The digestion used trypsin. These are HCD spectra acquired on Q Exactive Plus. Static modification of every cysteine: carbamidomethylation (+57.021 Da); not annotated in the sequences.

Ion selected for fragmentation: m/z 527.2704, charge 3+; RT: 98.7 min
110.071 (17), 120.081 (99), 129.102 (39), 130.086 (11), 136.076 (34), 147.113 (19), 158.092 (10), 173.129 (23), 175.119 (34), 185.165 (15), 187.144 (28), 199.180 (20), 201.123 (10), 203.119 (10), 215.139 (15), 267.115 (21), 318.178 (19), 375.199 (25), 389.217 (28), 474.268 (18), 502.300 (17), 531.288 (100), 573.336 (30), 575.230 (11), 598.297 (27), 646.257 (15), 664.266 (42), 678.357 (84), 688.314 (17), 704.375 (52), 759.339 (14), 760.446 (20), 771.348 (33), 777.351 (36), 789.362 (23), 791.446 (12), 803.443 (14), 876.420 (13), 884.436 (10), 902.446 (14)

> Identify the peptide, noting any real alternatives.
KEDDSLTIFGVAER
Estimated probability: 0.99

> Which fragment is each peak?
120.081: immonium F | 158.092: y1-NH3 | 173.129: internal-SL-CO | 175.119: y1 | 187.144: internal-LT-CO | 201.123: internal-SL | 215.139: internal-LT | 375.199: y3 | 474.268: y4 | 531.288: y5 | 575.230: b5 | 678.357: y6 | 688.314: b6 | 771.348: b7-H2O | 789.362: b7 | 791.446: y7 | 884.436: b8-H2O | 902.446: b8

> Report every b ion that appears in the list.
b5, b6, b7 and b8.

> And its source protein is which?
Neurofascin (Nfasc, Q810U3), residues 572 to 585.